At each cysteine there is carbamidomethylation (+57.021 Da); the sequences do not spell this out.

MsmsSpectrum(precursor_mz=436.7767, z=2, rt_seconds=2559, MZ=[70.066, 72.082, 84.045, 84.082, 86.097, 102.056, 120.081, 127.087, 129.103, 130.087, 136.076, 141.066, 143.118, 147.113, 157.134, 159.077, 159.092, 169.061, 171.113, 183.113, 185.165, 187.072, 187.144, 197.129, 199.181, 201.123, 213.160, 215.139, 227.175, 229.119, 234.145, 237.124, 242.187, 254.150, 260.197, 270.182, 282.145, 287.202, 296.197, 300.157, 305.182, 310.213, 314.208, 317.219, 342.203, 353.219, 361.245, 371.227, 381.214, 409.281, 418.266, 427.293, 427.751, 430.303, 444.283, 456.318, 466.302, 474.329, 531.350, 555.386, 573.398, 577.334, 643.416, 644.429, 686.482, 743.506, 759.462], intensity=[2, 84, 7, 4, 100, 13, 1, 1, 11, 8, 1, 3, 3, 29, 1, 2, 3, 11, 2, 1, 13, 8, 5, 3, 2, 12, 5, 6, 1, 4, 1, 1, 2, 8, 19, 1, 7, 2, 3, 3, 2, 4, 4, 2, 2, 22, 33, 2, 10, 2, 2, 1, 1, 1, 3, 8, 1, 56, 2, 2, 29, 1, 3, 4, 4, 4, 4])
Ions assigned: {"147.11": "y1+ +K", "260.20": "y2+ +L", "361.25": "y3+ +T", "474.33": "y4+ +L", "573.40": "y5+ +V", "287.20": "y5++", "686.48": "y6+ +L", "743.51": "y7+ +G", "187.07": "b2+ +EG", "300.16": "b3+ +L", "129.10": "y1-H2O+", "130.09": "y1-NH3+", "242.19": "y2-H2O+", "456.32": "y4-H2O+", "555.39": "y5-H2O+", "169.06": "b2-H2O+", "282.15": "b3-H2O+", "381.21": "b4-H2O+", "102.06": "a1+", "159.08": "a2+", "143.12": "internal GL-CO", "171.11": "internal GL", "185.17": "internal LV-CO", "187.14": "internal LT-CO", "197.13": "internal LT-H2O", "213.16": "internal LV", "215.14": "internal LT", "270.18": "internal GLV", "296.20": "internal VLT-H2O", "314.21": "internal VLT", "427.29": "internal LVLT", "72.08": "imm. V", "84.05": "imm. E-H2O", "84.08": "imm. K-NH3", "86.10": "imm. L/I"}
Call: EGLVLTLK - 0.99
Chemical formula: C40H73N9O12
Precursor error: +1.1 ppm
Matched intensity: 83%
Cleavages seen: 7 of 7
From protein: Protoheme IX biogenesis protein HemY (hemY, A0A6L9JJ19)
Residues: 386-393
Organism: Photorhabdus laumondii
Measured neutral mass: 871.539 Da
Probable co-eluting peptide: IDITLGIK (2+, m/z 436.78): b2+ 229.12, y3+ 317.22, b3+ 342.20, y4+ 430.30, y5+ 531.35, y6+ 644.43, y7+ 759.46

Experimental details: The origin of the sample is Photorhabdus laumondii. Enzyme used for proteolysis: trypsin. Mass spectrometer: Q Exactive.